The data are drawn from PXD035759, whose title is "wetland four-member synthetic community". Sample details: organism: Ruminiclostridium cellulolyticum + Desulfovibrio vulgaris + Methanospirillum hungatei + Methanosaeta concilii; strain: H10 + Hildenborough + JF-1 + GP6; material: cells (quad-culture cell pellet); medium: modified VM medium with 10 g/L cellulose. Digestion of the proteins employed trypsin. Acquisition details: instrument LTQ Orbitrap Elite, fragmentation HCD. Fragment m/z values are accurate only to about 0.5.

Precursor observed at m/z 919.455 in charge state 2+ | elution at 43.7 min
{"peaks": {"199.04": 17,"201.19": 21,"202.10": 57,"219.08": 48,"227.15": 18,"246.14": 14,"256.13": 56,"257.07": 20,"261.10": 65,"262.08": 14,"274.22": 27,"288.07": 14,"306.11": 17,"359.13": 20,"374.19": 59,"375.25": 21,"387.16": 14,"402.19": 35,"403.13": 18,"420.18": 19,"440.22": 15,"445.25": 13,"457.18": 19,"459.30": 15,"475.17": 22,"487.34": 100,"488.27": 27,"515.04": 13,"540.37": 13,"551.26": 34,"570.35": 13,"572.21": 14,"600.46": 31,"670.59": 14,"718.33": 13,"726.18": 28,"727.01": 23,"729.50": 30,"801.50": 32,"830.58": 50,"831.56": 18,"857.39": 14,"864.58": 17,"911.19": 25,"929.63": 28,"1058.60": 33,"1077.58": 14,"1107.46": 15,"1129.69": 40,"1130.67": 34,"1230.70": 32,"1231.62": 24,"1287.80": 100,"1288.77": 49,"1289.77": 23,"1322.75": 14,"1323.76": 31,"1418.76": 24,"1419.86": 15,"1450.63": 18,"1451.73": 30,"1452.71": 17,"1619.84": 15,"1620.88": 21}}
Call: AM[Oxidation]SNMGTAEVTEILINK
Conf.: 99%
Modifications: oxidation on M2
Molecular formula: C76H132N20O28S2
Calculated monoisotopic mass: 1836.8961 Da
Matched intensity: 56%
Bond coverage: 14 of 16
Protein: Transcription termination factor Rho (rho, B8I1N0)
Species: Ruminiclostridium cellulolyticum
Residues whose order the peaks leave open: A1-M2, N16-K17
Fragment assignments:
m/z 261.10: y2
m/z 374.19: y3
m/z 487.34: y4
m/z 600.46: y5
m/z 729.50: y6
m/z 830.58: y7
m/z 929.63: y8
m/z 1058.60: y9
m/z 1129.69: y10
m/z 1230.70: y11
m/z 1287.80: y12
m/z 1418.76: y13
m/z 1619.84: y15
m/z 219.08: b2
m/z 306.11: b3
m/z 420.18: b4
m/z 551.26: b5
m/z 201.19: b2-H2O
m/z 288.07: b3-H2O
m/z 402.19: b4-H2O
m/z 375.25: y3 13C
m/z 488.27: y4 13C
m/z 831.56: y7 13C
m/z 1130.67: y10 13C
m/z 1231.62: y11 13C
m/z 1288.77: y12 13C
m/z 1419.86: y13 13C